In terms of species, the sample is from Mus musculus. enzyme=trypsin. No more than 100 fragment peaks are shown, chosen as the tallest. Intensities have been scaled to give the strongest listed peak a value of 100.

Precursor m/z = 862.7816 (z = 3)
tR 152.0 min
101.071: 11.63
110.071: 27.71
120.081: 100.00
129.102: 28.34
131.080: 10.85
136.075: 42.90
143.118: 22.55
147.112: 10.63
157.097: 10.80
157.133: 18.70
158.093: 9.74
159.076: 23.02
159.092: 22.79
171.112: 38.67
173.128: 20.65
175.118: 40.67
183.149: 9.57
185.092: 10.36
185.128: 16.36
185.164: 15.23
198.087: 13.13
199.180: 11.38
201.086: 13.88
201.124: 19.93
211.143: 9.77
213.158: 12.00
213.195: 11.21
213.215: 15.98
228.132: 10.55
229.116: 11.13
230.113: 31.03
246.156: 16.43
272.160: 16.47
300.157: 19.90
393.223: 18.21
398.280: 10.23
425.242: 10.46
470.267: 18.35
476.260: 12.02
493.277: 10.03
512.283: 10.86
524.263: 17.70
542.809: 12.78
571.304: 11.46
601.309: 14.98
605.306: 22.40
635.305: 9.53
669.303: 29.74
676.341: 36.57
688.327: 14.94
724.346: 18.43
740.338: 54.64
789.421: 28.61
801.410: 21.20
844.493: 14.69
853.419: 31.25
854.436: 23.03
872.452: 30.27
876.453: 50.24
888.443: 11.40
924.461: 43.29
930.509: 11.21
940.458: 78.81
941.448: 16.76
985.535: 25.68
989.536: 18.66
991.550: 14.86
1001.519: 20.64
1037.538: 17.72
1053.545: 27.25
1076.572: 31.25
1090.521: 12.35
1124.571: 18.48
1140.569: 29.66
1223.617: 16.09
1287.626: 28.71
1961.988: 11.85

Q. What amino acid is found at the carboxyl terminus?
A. Arginine (R)

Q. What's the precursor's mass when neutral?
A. Applying (m/z − 1.00728) × 3 yields 2585.323 Da.

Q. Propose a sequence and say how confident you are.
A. VALDAMSLALVGSAFSISLAEM[Oxidation]FAR
Assignment confidence: very strong
Could also be: none close

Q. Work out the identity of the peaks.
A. y1 = 175.118 | y2 = 246.156 | y3 = 393.223 | y5 = 669.303 | y6 = 740.338 | y7 = 853.419 | y8 = 940.458 | y9 = 1053.545 | y10 = 1140.569 | y11 = 1287.626 | b2 = 171.112 | b5 = 470.267 | b6 = 601.309 | b7 = 688.327 | b8 = 801.410 | b9 = 872.452 | b10 = 985.535 | y1-NH3 = 158.093 | y4-CH4SO = 476.260 | y5-CH4SO = 605.306 | y6-CH4SO = 676.341 | y7-CH4SO = 789.421 | y8-CH4SO = 876.453 | y9-CH4SO = 989.536 | y10-CH4SO = 1076.572 | b9-H2O = 854.436 | a2 = 143.118 | internal-VG-CO = 129.102 | internal-SA-CO = 131.080 | internal-VG = 157.097 | internal-AL-CO = 157.133 | internal-SA = 159.076 | internal-SL-CO = 173.128 | internal-AL = 185.128 | internal-LV-CO = 185.164 | internal-AE = 201.086 | internal-SL = 201.124 | internal-LV = 213.158 | internal-LD = 229.116 | internal-SLA = 272.160 | internal-ALD = 300.157 | immonium F = 120.081

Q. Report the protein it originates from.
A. Sulfate anion transporter 1 (Slc26a1, P58735), residues 346 to 370.